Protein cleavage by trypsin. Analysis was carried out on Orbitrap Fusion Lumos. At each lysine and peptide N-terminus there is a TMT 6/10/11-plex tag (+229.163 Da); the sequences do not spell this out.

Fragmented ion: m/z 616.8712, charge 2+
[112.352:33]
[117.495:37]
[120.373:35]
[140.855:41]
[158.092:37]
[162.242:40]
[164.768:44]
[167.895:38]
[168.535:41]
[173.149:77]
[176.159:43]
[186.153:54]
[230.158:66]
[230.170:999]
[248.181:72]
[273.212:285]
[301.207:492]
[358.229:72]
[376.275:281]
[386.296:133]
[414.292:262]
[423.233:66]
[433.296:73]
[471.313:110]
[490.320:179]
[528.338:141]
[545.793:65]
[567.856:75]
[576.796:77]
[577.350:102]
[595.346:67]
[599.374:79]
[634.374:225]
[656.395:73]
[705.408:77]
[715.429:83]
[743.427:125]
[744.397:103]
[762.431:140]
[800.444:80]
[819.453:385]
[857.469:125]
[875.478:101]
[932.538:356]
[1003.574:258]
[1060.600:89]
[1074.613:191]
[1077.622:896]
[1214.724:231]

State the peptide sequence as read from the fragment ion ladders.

Neutral mass 1231.728 Da (precursor m/z 616.8712, 2+).

y series | from C-terminus | start H2O + H+ (19.018):
y1 376.275: +357.257 = K(+229.16)
y2 433.296: +57.021 = G
y3 490.320: +57.024 = G
y4 577.350: +87.030 = S
y5 634.374: +57.024 = G
y6 705.408: +71.034 = A
y7 762.431: +57.023 = G
y8 819.453: +57.022 = G
y9 932.538: +113.085 = L/I
Mass difference, last y ion to MH+: 300.20 = A with the terminal +229.16

b ladder from the N-terminus, baseline proton = 1.007:
b1 301.207: +300.200 = A with the terminal +229.16
b2 414.292: +113.085 = L/I
b3 471.313: +57.021 = G
b4 528.338: +57.025 = G
b5 599.374: +71.036 = A
b6 656.395: +57.021 = G
b7 743.427: +87.032 = S
b8 800.444: +57.017 = G
b9 857.469: +57.025 = G
What is left from the last b ion to MH+ less water: 357.26 = K(+229.16)

The peptide in the match is ALGGAGSGGK, at 1231.729 Da by calculation. Telling L from I takes more than these masses.

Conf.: 0.99
Ions assigned: {"230.17": "intact tag", "273.21": "a1", "301.21": "b1", "376.28": "y1", "386.30": "a2", "414.29": "b2", "433.30": "y2", "471.31": "b3", "490.32": "y3", "528.34": "b4", "577.35": "y4", "599.37": "b5", "634.37": "y5", "656.40": "b6", "705.41": "y6", "715.43": "a7", "743.43": "b7", "762.43": "y7", "800.44": "b8", "819.45": "y8", "857.47": "b9", "932.54": "y9"}